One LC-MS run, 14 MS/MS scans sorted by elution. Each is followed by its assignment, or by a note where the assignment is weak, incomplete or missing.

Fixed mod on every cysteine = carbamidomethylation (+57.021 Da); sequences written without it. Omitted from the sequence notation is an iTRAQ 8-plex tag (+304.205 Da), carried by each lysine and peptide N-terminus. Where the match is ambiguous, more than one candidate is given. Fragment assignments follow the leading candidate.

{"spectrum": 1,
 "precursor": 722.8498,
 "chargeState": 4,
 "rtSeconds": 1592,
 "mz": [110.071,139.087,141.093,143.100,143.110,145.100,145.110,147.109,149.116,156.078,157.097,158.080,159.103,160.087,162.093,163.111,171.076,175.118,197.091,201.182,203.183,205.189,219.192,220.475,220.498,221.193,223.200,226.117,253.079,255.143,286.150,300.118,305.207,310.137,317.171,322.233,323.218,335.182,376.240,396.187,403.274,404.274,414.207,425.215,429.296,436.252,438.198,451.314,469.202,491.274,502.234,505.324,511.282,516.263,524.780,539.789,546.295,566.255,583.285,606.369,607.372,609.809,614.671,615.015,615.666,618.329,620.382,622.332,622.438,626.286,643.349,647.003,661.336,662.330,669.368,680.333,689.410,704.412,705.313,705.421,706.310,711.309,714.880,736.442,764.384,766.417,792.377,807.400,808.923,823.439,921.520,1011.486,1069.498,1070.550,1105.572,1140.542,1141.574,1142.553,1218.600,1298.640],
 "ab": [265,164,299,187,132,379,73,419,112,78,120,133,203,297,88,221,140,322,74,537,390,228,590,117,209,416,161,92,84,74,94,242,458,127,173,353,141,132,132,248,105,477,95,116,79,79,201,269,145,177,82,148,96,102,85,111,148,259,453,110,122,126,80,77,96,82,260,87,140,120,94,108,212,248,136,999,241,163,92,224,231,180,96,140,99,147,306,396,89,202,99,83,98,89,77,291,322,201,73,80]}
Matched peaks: y1+ 175.118 | y7+ 669.368 | y7++ 335.182 | y8+ 766.417 | y9+ 823.439 | y11++ 524.780 | y12+ 1105.572 | y13+ 1218.600 | y13++ 609.809 | y17++ 807.400 | b2+ 491.274 | b4+ 661.336 | b5+ 792.377 | y2-NH3+ 255.143 | y11-NH3++ 516.263 | a5+ 764.384
Putative IDs: {"GEP(ox)GMP(ox)GEP(ox)APP(ox)GQP(ox)GPQGPP(ox)GVAGPR": "30%"}

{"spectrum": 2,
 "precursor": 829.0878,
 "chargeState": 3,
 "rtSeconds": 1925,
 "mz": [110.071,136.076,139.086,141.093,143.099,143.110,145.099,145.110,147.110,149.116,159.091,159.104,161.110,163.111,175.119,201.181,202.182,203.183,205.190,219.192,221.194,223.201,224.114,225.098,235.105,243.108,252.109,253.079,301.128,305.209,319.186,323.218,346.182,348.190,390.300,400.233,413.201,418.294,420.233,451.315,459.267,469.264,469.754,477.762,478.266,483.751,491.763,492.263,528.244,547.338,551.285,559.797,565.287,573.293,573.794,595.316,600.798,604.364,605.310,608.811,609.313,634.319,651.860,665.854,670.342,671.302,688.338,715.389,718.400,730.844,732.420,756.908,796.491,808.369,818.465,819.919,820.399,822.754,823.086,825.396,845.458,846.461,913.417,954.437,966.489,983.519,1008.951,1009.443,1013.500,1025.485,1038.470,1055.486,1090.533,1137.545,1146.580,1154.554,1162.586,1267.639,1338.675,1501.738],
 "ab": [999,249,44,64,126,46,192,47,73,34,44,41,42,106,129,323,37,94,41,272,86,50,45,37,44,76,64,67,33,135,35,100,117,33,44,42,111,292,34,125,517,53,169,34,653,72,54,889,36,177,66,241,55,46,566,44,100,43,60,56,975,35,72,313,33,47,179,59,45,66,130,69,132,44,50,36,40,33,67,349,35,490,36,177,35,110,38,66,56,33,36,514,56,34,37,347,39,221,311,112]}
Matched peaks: y1+ 175.119 | y4+ 346.182 | y5+ 459.267 | y7+ 688.338 | y8+ 825.396 | y8++ 413.201 | y9+ 954.437 | y10+ 1055.486 | y10++ 528.244 | y11+ 1154.554 | y12+ 1267.639 | y12++ 634.319 | y13+ 1338.675 | y14+ 1501.738 | b1+ 418.294 | b2+ 547.338 | b3+ 604.364 | b4+ 732.420 | b5+ 846.461 | b6+ 983.519 | b6++ 492.263 | b7+ 1146.580 | b7++ 573.794 | b8++ 609.313 | b9++ 665.854 | b10++ 715.389 | b15++ 1013.500 | y8-NH3+ 808.369 | b6-NH3+ 966.489 | b6-NH3++ 483.751 | b7-NH3++ 565.287 | b8-NH3++ 600.798 | b11-H2O++ 756.908 | a1+ 390.300 | a5+ 818.465 | p-H2O+++ 822.754 | p-NH3+++ 823.086 | internal NH-CO 224.114 | internal YA 235.105 | internal QN 243.108 | internal NH 252.109 | internal HY 301.128 | internal YAL 348.190 | Imm-H 110.071 | Imm-Y 136.076 | tag ion 305.209
Putative IDs: {"LEGQNHYALVTEHNDLGGGR via the M+1 peak": "99%"}

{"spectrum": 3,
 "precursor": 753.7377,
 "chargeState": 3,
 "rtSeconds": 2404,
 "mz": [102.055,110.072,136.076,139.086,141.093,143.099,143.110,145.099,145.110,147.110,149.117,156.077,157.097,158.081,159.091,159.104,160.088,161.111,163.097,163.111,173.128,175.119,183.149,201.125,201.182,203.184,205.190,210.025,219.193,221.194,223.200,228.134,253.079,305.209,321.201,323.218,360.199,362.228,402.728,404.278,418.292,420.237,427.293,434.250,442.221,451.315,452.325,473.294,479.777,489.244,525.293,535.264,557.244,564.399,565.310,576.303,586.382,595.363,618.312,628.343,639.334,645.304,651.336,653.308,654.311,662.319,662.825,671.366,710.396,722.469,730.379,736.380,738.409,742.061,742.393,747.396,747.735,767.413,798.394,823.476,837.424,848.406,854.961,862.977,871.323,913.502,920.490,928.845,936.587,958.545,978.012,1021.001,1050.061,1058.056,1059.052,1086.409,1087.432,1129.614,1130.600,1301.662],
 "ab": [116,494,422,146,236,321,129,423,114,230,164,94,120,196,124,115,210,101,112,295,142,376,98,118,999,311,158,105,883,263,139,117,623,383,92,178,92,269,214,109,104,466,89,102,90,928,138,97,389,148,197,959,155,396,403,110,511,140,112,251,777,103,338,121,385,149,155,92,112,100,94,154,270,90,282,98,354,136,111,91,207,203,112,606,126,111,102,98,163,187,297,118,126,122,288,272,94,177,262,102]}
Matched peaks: y1+ 451.315 | y2+ 564.399 | y6+ 958.545 | y6++ 479.777 | y8+ 1130.600 | y13++ 862.977 | y14++ 920.490 | b1+ 420.237 | b2+ 535.264 | b4++ 402.728 | b7+ 1129.614 | b7++ 565.310 | b9+ 1301.662 | b9++ 651.336 | b11++ 736.380 | b13++ 848.406 | y10-H2O++ 662.825 | p-H2O+++ 747.735
Putative IDs: {"DDIRLPDGDLGSDIK with a sodium ion in place of a proton (+21.982 Da) (unlocalised)": "90%"}

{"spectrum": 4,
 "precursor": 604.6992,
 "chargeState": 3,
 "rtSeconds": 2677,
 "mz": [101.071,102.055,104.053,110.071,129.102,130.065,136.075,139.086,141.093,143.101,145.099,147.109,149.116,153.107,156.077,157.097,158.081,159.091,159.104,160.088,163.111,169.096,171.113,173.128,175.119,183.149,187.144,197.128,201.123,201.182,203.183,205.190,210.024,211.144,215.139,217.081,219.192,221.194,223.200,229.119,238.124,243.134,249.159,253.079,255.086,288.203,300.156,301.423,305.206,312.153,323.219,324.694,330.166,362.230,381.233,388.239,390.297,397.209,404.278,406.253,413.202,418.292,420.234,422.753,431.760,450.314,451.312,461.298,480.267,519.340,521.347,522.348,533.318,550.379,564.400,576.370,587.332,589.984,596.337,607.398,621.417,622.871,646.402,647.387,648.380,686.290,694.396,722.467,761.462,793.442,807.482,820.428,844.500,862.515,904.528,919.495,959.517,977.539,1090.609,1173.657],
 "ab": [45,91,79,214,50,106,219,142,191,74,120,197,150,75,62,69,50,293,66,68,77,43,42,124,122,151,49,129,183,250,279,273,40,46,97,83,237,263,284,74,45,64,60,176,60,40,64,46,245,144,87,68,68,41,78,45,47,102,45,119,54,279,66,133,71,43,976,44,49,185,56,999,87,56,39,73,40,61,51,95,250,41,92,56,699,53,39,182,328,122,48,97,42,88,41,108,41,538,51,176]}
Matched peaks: y1+ 451.312 | y2+ 522.348 | y3+ 621.417 | y4+ 722.467 | y9++ 647.387 | b1+ 406.253 | b2+ 519.340 | b3+ 648.380 | b4+ 761.462 | b5+ 862.515 | b6+ 977.539 | b7+ 1090.609 | b5-H2O+ 844.500 | b6-H2O+ 959.517 | b8-H2O+ 1173.657 | Imm-E 102.055
Putative IDs: {"TIEITDLTVAK": "99%"}

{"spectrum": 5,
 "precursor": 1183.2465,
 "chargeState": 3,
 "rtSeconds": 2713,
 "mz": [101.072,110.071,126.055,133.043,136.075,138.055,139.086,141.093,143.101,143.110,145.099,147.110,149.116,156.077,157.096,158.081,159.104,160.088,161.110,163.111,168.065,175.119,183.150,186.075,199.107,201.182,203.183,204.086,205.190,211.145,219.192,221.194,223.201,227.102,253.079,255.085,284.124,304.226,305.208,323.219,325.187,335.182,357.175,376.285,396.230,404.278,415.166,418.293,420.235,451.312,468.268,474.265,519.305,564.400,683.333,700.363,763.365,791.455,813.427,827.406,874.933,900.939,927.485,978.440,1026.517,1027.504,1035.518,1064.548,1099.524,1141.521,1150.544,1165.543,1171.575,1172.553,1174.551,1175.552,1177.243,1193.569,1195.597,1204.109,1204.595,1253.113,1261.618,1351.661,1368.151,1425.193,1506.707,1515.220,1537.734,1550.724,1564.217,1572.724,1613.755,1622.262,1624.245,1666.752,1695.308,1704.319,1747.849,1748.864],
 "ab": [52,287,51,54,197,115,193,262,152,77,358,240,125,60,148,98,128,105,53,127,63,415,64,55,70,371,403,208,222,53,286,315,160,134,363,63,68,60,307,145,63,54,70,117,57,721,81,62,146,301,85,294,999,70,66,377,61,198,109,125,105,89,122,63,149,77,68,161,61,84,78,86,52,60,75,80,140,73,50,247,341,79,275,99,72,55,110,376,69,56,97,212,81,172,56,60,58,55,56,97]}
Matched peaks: y1+ 175.119 | y4+ 474.265 | y6+ 700.363 | y8+ 927.485 | y9+ 1064.548 | y10+ 1193.569 | y12+ 1351.661 | y14+ 1537.734 | y16+ 1747.849 | y21++ 1204.109 | y22++ 1261.618 | y27++ 1515.220 | y28++ 1572.724 | b1+ 404.278 | b2+ 519.305 | b7+ 1026.517 | b8+ 1141.521 | b11++ 763.365 | b12++ 827.406 | b13++ 900.939 | b22++ 1368.151 | y6-NH3+ 683.333 | y21-NH3++ 1195.597 | y22-NH3++ 1253.113 | y27-NH3++ 1506.707 | y28-NH3++ 1564.217 | b27-H2O++ 1613.755 | a1+ 376.285 | p-H2O+++ 1177.243 | internal PL-CO 183.150 | internal PE-CO 199.107 | internal PL 211.145 | internal PE 227.102 | internal PEG 284.124 | internal NIP 325.187 | internal EVQ 357.175 | Imm-Q 101.072 | Imm-H 110.071 | y16+ isotope 1748.864
Putative IDs: {"VN(deam)GTSFDDREVQFPLGEGTEHNIPEGLER": "99%"}

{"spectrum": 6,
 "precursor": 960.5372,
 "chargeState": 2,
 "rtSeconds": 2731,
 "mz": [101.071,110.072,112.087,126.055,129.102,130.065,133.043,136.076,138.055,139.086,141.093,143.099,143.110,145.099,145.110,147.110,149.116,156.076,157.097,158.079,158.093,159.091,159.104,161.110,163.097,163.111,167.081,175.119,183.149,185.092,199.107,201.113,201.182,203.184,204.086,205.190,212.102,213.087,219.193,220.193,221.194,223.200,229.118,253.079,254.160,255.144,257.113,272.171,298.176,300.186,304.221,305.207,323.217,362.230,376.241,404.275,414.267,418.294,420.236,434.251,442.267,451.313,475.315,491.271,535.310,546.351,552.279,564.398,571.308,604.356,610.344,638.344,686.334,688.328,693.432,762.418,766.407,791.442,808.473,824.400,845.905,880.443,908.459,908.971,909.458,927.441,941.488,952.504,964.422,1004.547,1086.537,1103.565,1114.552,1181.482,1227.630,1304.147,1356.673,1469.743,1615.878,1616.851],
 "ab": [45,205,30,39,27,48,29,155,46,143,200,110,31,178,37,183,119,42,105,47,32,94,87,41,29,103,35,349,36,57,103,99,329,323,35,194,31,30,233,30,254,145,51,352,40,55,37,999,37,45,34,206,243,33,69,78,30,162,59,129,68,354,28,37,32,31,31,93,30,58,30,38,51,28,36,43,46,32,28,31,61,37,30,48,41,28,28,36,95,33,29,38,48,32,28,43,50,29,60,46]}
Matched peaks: y1+ 451.313 | y2+ 564.398 | y3+ 693.432 | b1+ 434.251 | b2+ 491.271 | b3+ 638.344 | b4+ 766.407 | b5+ 880.443 | b7+ 1114.552 | b8+ 1227.630 | b9+ 1356.673 | b10+ 1469.743 | a3+ 610.344 | Imm-Q 101.071
Putative IDs: {"EGFQNSFIEIK": "90%"}

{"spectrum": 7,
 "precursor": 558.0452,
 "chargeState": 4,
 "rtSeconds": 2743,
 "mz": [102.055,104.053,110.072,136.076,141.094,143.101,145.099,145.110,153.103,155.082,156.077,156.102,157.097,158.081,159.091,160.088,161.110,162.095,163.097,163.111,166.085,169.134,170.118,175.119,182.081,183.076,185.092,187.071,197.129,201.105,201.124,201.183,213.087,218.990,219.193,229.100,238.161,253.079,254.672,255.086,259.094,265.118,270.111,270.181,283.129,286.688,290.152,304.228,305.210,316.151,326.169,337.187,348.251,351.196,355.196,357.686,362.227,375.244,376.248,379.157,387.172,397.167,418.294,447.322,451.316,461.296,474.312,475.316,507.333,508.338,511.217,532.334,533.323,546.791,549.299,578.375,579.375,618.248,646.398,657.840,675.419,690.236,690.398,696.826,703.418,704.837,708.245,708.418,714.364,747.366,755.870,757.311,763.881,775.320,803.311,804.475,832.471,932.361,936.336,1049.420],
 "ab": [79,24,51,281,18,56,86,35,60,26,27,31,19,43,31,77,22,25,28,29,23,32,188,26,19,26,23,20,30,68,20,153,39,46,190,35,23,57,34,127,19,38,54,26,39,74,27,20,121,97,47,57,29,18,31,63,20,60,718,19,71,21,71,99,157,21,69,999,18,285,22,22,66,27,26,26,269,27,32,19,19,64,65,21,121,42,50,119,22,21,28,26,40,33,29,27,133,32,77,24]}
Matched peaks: y1+ 451.316 | y2+ 508.338 | y2++ 254.672 | y3+ 579.375 | y4+ 708.418 | y10++ 657.840 | y12++ 763.881 | b1+ 376.248 | b2+ 475.316 | y5-NH3+ 804.475 | a1+ 348.251 | a2+ 447.322 | internal VP-CO 169.134 | internal PD-CO 185.092 | internal VP 197.129 | internal PM-CO 201.105 | internal PD 213.087 | internal PM 229.100 | internal GLAD(na) 379.157 | Imm-E 102.055 | Imm-M 104.053 | tag ion 305.210
Putative IDs: {"AVPMPDGLADDIEAGK + a sodium ion in place of a proton (+21.982 Da) (site open)": "90%"}

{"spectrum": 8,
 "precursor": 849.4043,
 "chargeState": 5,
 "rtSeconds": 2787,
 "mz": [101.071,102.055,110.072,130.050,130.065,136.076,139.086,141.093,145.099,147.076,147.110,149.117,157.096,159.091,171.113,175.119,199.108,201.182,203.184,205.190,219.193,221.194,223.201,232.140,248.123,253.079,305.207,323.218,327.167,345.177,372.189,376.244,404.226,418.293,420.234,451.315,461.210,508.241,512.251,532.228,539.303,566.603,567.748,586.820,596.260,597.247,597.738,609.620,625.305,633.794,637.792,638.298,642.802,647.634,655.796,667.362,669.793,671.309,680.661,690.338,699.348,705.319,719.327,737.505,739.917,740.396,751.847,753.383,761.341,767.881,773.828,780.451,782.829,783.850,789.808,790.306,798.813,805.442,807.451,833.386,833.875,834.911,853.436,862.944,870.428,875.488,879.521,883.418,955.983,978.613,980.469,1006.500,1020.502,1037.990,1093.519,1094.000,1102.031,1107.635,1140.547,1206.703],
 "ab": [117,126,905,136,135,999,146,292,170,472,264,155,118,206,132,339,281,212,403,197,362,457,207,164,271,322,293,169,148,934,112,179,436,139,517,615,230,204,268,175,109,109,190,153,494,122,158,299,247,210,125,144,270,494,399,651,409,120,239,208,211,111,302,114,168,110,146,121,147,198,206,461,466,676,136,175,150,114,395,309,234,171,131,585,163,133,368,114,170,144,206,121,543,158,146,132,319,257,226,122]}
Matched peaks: y1+ 175.119 | y4+ 625.305 | y6++ 586.820 | y9++ 753.383 | y10++ 834.911 | y11++ 870.428 | y13++ 980.469 | y14++ 1037.990 | y15++ 1102.031 | b1+ 420.234 | b5++ 461.210 | b8++ 642.802 | b9++ 699.348 | b10++ 767.881 | b10+++ 512.251 | b11+++ 566.603 | b12+++ 609.620 | b13+++ 647.634 | b14++ 1020.502 | b14+++ 680.661 | y15-NH3++ 1093.519 | b8-H2O++ 633.794 | b9-H2O++ 690.338 | Imm-Q 101.071 | Imm-E 102.055 | Imm-H 110.072 | Imm-Y 136.076 | Imm-W 159.091
Putative IDs: {"N(deam)DRDDYVTIHYENVQDGYAYAFDKDTYWR via the M+1 peak": "80%", "N(deam)DRDDYVTIHYEN(deam)VQDGYAYAFDKDTYWR": "5%"}
The 1 Da shift has two readings: isotope or deamidation.

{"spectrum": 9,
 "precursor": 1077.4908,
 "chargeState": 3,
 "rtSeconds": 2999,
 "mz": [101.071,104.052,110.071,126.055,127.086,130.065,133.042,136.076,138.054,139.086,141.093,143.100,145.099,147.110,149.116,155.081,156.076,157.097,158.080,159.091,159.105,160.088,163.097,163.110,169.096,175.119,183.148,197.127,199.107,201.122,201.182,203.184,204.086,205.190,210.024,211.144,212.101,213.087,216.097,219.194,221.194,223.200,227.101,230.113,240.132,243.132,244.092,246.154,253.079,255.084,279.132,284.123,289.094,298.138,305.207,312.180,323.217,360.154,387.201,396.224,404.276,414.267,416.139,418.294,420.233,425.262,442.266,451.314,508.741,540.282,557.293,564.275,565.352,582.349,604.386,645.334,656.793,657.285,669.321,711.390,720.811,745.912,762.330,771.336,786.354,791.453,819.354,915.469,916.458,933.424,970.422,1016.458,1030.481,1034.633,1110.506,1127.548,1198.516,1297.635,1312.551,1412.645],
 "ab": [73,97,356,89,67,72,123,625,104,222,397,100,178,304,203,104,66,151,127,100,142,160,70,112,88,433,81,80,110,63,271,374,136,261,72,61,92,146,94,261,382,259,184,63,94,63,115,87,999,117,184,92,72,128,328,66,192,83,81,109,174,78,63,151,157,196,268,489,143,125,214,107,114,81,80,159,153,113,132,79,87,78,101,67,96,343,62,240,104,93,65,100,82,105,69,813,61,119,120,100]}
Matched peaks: y1+ 175.119 | y2+ 312.180 | y3+ 425.262 | y4+ 540.282 | y5+ 669.321 | y7+ 915.469 | y8+ 1030.481 | y9+ 1127.548 | y9++ 564.275 | y11+ 1297.635 | y12+ 1412.645 | b1+ 442.266 | b2+ 557.293 | b4+ 786.354 | b5+ 933.424 | b8+ 1312.551 | b8++ 656.793 | b9++ 720.811 | b10++ 771.336 | y9-NH3+ 1110.506 | b6-H2O+ 1016.458 | b6-H2O++ 508.741 | b10-H2O++ 762.330 | b11-H2O++ 819.354 | a1+ 414.267 | internal PDF 360.154 | Imm-Q 101.071 | Imm-H 110.071 | Imm-Y 136.076 | tag ion 305.207
Putative IDs: {"HN(deam)NDFTYDQTNYDGLPDFVEDLHR": "95%"}

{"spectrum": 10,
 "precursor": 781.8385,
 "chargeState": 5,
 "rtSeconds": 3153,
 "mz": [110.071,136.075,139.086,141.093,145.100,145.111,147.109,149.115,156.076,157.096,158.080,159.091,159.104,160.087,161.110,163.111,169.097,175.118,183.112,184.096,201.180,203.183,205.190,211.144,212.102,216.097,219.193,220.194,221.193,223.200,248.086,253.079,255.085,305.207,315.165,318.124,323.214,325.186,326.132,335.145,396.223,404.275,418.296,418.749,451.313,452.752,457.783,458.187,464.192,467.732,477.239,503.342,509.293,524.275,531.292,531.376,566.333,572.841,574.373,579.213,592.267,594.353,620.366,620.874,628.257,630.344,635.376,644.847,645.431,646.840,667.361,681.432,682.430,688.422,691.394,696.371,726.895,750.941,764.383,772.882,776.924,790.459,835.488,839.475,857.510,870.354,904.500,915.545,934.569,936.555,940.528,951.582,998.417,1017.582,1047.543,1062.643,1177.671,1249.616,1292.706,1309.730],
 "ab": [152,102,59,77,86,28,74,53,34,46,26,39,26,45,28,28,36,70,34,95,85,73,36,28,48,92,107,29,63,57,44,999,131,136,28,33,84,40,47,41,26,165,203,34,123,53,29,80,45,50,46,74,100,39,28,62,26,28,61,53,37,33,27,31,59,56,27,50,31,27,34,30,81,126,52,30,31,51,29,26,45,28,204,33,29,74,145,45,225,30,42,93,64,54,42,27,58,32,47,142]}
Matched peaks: y1+ 175.118 | y4+ 477.239 | y5+ 592.267 | y7+ 870.354 | y9+ 998.417 | b4+ 691.394 | b5+ 790.459 | b6+ 904.500 | b7+ 1017.582 | Imm-Y 136.075
Putative IDs: {"TVEGVNIIGLAPAISNKPGAVVVVGAN(deam)YDSNTR": "85%"}

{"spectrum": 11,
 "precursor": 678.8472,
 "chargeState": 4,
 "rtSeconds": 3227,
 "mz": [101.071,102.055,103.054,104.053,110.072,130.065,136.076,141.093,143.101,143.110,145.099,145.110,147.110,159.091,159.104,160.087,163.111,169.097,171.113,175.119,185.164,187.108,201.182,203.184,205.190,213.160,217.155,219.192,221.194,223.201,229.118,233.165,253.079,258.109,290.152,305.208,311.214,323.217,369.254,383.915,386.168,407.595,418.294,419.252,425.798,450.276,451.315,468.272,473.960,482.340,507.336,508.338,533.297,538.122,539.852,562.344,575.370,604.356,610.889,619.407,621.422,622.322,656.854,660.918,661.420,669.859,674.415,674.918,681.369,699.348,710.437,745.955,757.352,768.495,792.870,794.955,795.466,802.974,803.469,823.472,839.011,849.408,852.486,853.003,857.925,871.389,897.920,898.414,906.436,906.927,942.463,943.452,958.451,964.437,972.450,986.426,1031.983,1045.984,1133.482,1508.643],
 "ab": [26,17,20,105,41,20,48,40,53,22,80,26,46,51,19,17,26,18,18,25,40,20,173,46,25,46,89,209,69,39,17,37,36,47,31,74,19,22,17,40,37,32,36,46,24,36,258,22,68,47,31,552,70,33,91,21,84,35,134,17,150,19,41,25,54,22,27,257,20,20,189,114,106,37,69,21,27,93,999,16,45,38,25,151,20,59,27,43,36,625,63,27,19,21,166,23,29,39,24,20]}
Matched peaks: y1+ 451.315 | y2+ 508.338 | y3+ 621.422 | y3++ 311.214 | y4+ 768.495 | y5++ 450.276 | b1+ 419.252 | b2+ 533.297 | b5+ 942.463 | b10++ 757.352 | b11++ 792.870 | b12++ 849.408 | b13++ 906.927 | b14++ 972.450 | b15++ 1045.984 | b13-H2O++ 897.920 | b13-NH3++ 898.414 | Imm-Q 101.071 | Imm-M 104.053
Putative IDs: {"NNFFDGDRQDALDMFLGK via the M+1 peak": "99%"}

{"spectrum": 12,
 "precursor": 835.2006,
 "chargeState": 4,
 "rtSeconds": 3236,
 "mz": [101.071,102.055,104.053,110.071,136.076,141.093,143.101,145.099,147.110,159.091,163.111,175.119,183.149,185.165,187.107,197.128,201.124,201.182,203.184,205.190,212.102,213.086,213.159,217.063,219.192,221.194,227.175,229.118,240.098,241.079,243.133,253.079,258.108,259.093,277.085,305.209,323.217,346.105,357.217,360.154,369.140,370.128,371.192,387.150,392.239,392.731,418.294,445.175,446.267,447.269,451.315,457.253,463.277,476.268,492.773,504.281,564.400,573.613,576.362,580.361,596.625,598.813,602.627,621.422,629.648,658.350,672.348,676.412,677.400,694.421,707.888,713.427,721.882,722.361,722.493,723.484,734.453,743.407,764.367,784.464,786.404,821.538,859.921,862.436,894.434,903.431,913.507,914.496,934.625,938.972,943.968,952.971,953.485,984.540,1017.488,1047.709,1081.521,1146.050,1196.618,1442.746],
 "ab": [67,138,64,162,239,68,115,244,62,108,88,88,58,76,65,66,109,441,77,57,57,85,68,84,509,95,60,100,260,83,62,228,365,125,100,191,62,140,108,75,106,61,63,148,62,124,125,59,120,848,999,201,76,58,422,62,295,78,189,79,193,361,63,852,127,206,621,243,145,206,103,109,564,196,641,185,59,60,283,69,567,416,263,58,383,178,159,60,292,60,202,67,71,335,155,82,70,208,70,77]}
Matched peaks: y1+ 451.315 | y2+ 564.400 | y3+ 621.422 | y5+ 821.538 | y6+ 934.625 | y7+ 1047.709 | b1+ 392.239 | b2+ 463.277 | b3+ 576.362 | b4+ 713.427 | b4++ 357.217 | b5+ 784.464 | b5++ 392.731 | b6+ 913.507 | b6++ 457.253 | b7+ 984.540 | b7++ 492.773 | b9+ 1196.618 | b9++ 598.813 | b10++ 672.348 | b11+ 1442.746 | b11++ 721.882 | b12++ 786.404 | b13++ 859.921 | b14++ 903.431 | b15++ 952.971 | b16++ 1017.488 | b17++ 1081.521 | b18++ 1146.050 | y8-NH3++ 580.361 | b14-H2O++ 894.434 | b15-H2O++ 943.968 | internal LV-CO 185.165 | internal SV 187.107 | internal VT 201.124 | internal PD 213.086 | internal LV 213.159 | internal IL 227.175 | internal VE 229.118 | internal EQ-H2O 240.098 | internal EI 243.133 | internal EQ 258.108 | internal EM(ox) 277.085 | internal PDF 360.154 | internal EQE-H2O 369.140 | internal QEI 371.192 | internal EQE 387.150 | Imm-Q 101.071 | Imm-E 102.055 | Imm-M 104.053 | Imm-H 110.071
Putative IDs: {"SAIHAEAPDFVEM(ox)SVEQEILVTGIK": "99%"}

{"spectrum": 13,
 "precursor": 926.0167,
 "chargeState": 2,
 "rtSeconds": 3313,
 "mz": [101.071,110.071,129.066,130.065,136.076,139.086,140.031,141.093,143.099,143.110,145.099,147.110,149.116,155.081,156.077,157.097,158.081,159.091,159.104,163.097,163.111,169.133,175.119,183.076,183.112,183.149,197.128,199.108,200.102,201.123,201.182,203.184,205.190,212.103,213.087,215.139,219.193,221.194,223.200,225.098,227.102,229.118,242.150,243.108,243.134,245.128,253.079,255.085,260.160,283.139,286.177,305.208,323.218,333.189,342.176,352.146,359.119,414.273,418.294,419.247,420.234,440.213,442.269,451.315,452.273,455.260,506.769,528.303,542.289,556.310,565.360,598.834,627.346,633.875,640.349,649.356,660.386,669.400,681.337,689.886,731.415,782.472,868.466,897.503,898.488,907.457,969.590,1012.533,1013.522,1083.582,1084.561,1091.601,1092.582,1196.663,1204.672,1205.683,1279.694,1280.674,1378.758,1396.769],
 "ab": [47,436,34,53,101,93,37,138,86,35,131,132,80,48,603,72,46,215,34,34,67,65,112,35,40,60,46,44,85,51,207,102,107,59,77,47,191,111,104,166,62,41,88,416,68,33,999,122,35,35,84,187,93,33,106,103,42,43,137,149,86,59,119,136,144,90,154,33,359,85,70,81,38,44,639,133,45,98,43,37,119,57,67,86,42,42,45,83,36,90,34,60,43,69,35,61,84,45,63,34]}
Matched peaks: y1+ 156.077 | y2+ 243.108 | y3+ 342.176 | y4+ 455.260 | b1+ 442.269 | b2+ 556.310 | b3+ 669.400 | b4+ 782.472 | b5+ 897.503 | b6+ 1012.533 | b7+ 1083.582 | b7++ 542.289 | b8+ 1196.663 | b8++ 598.834 | b9++ 649.356 | b10+ 1396.769 | y2-H2O+ 225.098 | b9-H2O+ 1279.694 | b9-NH3+ 1280.674 | b9-H2O++ 640.349 | b10-H2O+ 1378.758 | b10-H2O++ 689.886 | a1+ 414.273 | internal ALT 286.177 | Imm-H 110.071
Putative IDs: {"HNIIDDALTVIVSH": "99%"}

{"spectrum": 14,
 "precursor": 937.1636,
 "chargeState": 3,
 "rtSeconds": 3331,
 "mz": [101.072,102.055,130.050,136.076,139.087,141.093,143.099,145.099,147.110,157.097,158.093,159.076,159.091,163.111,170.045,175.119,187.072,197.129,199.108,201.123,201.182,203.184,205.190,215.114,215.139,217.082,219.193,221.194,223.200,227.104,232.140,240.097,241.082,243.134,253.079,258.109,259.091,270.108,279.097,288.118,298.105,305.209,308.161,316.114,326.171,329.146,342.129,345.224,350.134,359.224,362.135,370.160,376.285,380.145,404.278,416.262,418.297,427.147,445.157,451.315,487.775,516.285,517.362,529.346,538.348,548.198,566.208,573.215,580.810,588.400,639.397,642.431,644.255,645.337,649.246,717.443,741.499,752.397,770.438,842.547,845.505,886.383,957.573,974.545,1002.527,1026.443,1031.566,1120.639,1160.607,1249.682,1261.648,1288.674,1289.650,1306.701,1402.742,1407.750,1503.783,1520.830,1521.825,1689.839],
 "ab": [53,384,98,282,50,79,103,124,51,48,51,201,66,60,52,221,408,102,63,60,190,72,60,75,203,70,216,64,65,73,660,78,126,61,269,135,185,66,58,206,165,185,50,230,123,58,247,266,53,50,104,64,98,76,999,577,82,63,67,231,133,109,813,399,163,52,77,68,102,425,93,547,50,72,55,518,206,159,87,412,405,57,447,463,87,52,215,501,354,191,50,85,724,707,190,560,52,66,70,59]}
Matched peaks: y1+ 175.119 | y2+ 232.140 | y3+ 345.224 | y4+ 416.262 | y5+ 529.346 | y6+ 642.431 | y7+ 741.499 | y8+ 842.547 | y9+ 957.573 | y10+ 1120.639 | y11+ 1249.682 | y12+ 1306.701 | y13+ 1407.750 | y14+ 1520.830 | b1+ 404.278 | b2+ 517.362 | b3+ 588.400 | b4+ 717.443 | b5+ 845.505 | b6+ 974.545 | b7+ 1031.566 | b8+ 1160.607 | b9+ 1289.650 | b10+ 1402.742 | b11+ 1503.783 | b13+ 1689.839 | y1-NH3+ 158.093 | y2-NH3+ 215.114 | y12-NH3++ 645.337 | a1+ 376.285 | internal TG 159.076 | internal EG 187.072 | internal IT-H2O 197.129 | internal TV 201.123 | internal IT 215.139 | internal N(deam)T 217.082 | internal EQ-H2O 240.097 | internal EE-H2O 241.082 | internal EI 243.134 | internal EQ 258.109 | internal EE 259.091 | internal TGE-H2O 270.108 | internal YN(deam) 279.097 | internal TGE 288.118 | internal EGE-H2O 298.105 | internal EGE 316.114 | internal AEQ 329.146 | internal GEY 350.134 | internal YN(deam)T-H2O 362.135 | internal YN(deam)T 380.145 | internal EGEE 445.157 | Imm-Q 101.072 | Imm-E 102.055 | Imm-Y 136.076 | y14+ isotope 1521.825
Putative IDs: {"VIAEQEGEEITGEYN(deam)TVIIAIGR": "99%"}

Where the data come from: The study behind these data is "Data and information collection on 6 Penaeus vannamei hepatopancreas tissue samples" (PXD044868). Taxon: Penaeus vannamei. Sample conditions: material: hepatopancreas; treatment: white spot syndrome virus infection; time: 12 h post infection. The enzyme used for digestion was trypsin. MS instrument: Q Exactive HF.